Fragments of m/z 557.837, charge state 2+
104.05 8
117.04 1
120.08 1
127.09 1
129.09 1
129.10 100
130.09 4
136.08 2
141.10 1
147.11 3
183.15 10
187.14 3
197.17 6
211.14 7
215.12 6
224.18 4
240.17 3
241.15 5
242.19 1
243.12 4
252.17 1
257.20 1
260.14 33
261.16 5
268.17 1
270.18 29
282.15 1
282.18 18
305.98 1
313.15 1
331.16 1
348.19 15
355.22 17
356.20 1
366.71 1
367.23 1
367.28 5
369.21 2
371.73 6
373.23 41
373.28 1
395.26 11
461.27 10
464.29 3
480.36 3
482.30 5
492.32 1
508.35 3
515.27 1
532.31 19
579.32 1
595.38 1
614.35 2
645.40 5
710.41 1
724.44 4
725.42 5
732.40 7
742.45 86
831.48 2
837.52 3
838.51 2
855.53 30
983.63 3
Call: MKLPIALSNK - 0.99
Modifications: none
Molecular formula: C50H91N13O13S
Calculated monoisotopic mass: 1113.6580 Da
Cleavages seen: 9 of 9
Taxon: Clostridioides difficile
Precursor neutral mass: 1113.659 Da
Marked peaks: imm M (104.05); y1-H2O (129.10); y1-NH3 (130.09); y1 (147.11); internal LP-CO (183.15); internal LP (211.14); internal KL (242.19); b2-NH3 (243.12); b2 (260.14); y2 (261.16); internal PIA (282.18); y3-NH3 (331.16); y3 (348.19); b3-H2O (355.22); b3-NH3 (356.20); y7 2+ (371.73); b3 (373.23); internal LPIA (395.26); y4 (461.27); internal PIALS (482.30); y9 2+ (492.32); y5 (532.31); y6 (645.40); y7-H2O (724.44); y7-NH3 (725.42); y7 (742.45); y8-H2O (837.52); y8 (855.53); y9 (983.63)

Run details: This one is from Clostridioides difficile 630. Sample details: strain: 630; material: spores; extract: total spore proteins, urea 8 M. Peptides were generated by digestion with trypsin. Instrument used: Q Exactive HF. Fragmentation used: HCD.